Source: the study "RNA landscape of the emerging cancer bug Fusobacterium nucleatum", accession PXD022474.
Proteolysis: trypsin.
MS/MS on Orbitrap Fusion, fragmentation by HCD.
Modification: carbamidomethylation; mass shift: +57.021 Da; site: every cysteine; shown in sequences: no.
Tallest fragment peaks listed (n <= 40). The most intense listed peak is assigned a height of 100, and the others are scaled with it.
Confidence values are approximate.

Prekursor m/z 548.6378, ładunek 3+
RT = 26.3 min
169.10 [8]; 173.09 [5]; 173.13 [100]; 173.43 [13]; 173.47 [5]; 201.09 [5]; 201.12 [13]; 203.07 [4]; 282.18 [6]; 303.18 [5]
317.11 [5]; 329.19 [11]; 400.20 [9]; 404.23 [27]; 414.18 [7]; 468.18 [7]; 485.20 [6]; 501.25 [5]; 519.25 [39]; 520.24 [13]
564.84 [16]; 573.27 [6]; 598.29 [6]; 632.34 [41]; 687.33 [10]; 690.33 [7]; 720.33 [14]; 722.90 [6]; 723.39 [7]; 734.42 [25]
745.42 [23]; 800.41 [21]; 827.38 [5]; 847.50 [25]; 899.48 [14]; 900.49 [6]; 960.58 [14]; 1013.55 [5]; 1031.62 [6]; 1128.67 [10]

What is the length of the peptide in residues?
The peptide has 16 residues.

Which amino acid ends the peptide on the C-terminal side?
That is arginine (R).

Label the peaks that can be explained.
303.18 y3 +AGR
404.23 y4 +T
519.25 y5 +D
632.34 y6 +I
745.42 y7 +I
201.09 b2 +AE
687.33 b7
800.41 b8 +I
899.48 b9 +V
501.25 y5-H2O
173.09 a2

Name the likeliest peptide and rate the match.
AEATKADIVIIDTAGR
Conf.: almost certain, 99%

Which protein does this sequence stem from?
Signal recognition particle receptor FtsY (ftsY, D5RCM6), residues 210 to 225.

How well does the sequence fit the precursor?
+1.6 ppm, based on a calculated m/z of 548.6369.

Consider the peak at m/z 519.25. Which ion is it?
The peak at m/z 519.25 is the ion y5, which here means the last 5 residues (DTAGR), charge 1+.

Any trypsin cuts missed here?
The number of missed sites is 1: after K5.